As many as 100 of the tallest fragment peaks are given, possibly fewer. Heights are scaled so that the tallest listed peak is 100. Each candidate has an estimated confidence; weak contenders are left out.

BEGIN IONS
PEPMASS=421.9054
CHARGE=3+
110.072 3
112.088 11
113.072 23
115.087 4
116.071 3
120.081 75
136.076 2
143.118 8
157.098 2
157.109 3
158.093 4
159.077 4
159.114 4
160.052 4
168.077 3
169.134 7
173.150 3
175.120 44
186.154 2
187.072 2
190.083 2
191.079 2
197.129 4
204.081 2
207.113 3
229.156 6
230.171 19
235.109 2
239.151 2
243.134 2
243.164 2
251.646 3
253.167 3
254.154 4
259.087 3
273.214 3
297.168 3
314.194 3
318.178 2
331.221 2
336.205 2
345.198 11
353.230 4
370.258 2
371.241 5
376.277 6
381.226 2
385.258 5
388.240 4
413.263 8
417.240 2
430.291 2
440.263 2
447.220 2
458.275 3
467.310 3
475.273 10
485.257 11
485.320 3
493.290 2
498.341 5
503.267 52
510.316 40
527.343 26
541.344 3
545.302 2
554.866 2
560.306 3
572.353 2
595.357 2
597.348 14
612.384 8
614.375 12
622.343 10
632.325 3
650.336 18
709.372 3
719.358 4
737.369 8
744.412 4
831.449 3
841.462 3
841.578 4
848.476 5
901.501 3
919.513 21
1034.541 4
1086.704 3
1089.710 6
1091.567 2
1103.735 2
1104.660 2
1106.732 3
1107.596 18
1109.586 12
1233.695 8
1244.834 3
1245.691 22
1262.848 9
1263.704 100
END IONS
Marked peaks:
175.120 → y(1) +R
331.221 → y(2) +R
430.291 → y(3) +V
527.343 → y(4) +P
614.375 → y(5) +S
381.226 → y(6)²⁺ +F
848.476 → y(7) +S
919.513 → y(8) +A
345.198 → b(1) +[TMT6plex]-D
503.267 → b(3) +AS
650.336 → b(4) +F
737.369 → b(5) +S
545.302 → b(8)²⁺ +PVR
157.109 → y(1)-H2O
158.093 → y(1)-NH3
314.194 → y(2)-NH3
413.263 → y(3)-NH3
510.316 → y(4)-NH3
597.348 → y(5)-NH3
744.412 → y(6)-NH3
831.449 → y(7)-NH3
901.501 → y(8)-H2O
485.257 → b(3)-H2O
632.325 → b(4)-H2O
719.358 → b(5)-H2O
388.240 → a(2)
475.273 → a(3)
622.343 → a(4)
709.372 → a(5)
1263.704 → parent
159.077 → internal AS
169.134 → internal PV-CO
197.129 → internal PV
207.113 → internal SF-CO
235.109 → internal SF
353.230 → internal PVR
440.263 → internal SPVR
112.088 → immonium R-NH3
120.081 → immonium F
230.171 → cleaved tag
Peptide: [TMT6plex]-DASFSPVRR
Probability: 0.99
Modifications: a TMT 6/10/11-plex tag on the N-terminus
Chemical formula: C52[13C]4H91N16[15N]O16
Explained intensity: 68%
Cleavages seen: 8 of 8
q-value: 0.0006
Species: Cupriavidus necator
Observed mass: 1262.694 Da
Specificity: one end was not made by the enzyme

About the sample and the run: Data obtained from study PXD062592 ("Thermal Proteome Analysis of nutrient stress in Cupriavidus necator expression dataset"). Source species: Cupriavidus necator H16. Sample details: strain: H16; material: cells. Enzymatic digestion was performed using trypsin. The instrument in this experiment was Q Exactive. Peaks come from MaxQuant's processed lists, in which most multiply charged fragments are given as 1+.